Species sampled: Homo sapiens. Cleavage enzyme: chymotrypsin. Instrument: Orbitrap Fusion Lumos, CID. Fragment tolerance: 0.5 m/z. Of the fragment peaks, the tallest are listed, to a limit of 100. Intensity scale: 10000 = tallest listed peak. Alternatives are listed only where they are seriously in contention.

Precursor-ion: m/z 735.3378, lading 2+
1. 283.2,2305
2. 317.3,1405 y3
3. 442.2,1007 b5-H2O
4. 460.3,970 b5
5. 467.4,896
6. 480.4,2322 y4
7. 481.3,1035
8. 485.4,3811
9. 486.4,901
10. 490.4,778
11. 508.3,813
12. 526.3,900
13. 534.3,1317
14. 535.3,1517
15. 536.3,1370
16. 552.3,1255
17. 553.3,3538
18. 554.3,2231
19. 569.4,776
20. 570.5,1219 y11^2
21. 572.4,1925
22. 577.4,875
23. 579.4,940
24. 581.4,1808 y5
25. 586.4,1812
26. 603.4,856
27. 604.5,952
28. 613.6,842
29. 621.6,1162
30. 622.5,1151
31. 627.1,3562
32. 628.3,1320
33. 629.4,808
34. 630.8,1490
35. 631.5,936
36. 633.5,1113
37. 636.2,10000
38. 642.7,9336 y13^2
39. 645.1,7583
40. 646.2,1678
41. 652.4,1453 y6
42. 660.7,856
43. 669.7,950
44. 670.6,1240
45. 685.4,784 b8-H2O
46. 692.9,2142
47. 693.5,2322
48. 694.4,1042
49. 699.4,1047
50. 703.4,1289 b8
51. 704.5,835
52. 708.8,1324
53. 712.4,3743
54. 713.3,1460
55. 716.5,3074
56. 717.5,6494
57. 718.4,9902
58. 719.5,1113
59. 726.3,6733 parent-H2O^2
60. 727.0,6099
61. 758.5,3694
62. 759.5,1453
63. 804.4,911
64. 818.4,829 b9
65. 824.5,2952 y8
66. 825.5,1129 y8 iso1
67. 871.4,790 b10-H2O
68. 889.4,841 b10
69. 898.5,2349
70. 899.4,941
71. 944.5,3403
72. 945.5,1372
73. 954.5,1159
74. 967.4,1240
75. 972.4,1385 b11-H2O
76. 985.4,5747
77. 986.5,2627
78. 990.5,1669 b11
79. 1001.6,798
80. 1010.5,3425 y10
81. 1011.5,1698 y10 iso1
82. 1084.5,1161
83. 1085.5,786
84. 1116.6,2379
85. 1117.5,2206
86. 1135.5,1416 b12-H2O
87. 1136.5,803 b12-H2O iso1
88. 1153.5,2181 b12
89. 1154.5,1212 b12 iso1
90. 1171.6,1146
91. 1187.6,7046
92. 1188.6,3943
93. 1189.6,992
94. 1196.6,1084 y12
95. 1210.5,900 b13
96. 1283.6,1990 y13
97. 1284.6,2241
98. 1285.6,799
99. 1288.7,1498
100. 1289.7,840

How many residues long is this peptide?
Residue count: 15.

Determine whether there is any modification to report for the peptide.
None.

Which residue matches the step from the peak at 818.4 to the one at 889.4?
Delta = 71.0; match: alanine (A) (residue mass 71.0).

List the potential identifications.
#1 SVSGEGEGDATYGKL, probability 0.99

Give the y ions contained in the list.
y3, y4, y5, y6, y8, y10, y11, y12 and y13.

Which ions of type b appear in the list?
b5, b8, b9, b10, b11, b12 and b13.